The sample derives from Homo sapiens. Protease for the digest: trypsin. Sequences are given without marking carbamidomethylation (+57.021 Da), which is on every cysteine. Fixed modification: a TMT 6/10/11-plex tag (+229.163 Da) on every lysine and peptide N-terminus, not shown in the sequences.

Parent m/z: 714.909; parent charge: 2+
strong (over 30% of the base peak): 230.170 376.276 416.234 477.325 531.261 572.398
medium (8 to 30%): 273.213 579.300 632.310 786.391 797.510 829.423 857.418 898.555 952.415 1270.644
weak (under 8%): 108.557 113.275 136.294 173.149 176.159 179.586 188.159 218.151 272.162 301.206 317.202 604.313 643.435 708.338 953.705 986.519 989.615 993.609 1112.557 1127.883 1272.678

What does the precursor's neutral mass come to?
1427.803 Da, calculated as (m/z − 1.00728) × 2.

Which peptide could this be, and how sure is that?
ADDTPGAPVK
Confidence in the match: near certain, 99%
Other contenders: none found

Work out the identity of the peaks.
531.26: b3, 230.17: tag ion, 572.40: y3, 376.28: y1, 416.23: b2, 797.51: y6, 632.31: b4, 829.42: a7, 273.21: a1, 898.56: y7, 786.39: b6, 857.42: b7, 604.31: a4, 301.21: b1, 643.44: y4